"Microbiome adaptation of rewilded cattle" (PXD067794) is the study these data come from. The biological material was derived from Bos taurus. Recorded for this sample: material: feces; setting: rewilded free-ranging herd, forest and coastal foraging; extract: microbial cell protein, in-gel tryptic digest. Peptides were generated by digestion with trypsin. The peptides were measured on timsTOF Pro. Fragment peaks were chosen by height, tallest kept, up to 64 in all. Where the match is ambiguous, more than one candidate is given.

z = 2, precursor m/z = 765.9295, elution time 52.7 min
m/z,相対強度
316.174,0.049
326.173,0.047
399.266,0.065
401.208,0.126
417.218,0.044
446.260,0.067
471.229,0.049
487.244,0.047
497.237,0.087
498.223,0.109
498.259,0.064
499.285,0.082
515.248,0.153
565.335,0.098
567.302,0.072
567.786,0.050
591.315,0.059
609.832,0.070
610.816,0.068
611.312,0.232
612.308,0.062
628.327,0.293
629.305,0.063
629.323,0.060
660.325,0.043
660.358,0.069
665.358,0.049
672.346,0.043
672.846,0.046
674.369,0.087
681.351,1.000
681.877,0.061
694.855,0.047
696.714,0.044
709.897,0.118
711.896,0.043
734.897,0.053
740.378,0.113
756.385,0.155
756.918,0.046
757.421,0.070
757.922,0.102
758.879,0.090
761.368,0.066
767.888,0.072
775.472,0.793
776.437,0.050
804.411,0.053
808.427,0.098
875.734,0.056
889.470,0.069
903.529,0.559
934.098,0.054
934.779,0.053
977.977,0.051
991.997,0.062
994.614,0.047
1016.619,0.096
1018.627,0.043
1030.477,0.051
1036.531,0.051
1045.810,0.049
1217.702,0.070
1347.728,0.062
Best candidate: LAESNIQPIFAVTK
Confidence: 90%
Mods: none
Species: Bos taurus
Precursor neutral mass: 1529.844 Da
Order not fixed by the main ion series: L1-E3, P8-I9, F10-K14
Ions assigned: {"401.208": "b4+", "497.237": "b5-H2O+", "498.223": "b5-NH3+", "515.248": "b5+", "565.335": "y5+", "611.312": "b6-NH3+", "628.327": "b6+", "665.358": "y12-NH3++", "756.385": "b7+", "756.918": "precursor-H2O++", "757.421": "precursor-NH3++", "757.922": "precursor-NH3++ M+1", "775.472": "y7+", "903.529": "y8+", "1016.619": "y9+", "1217.702": "y11+"}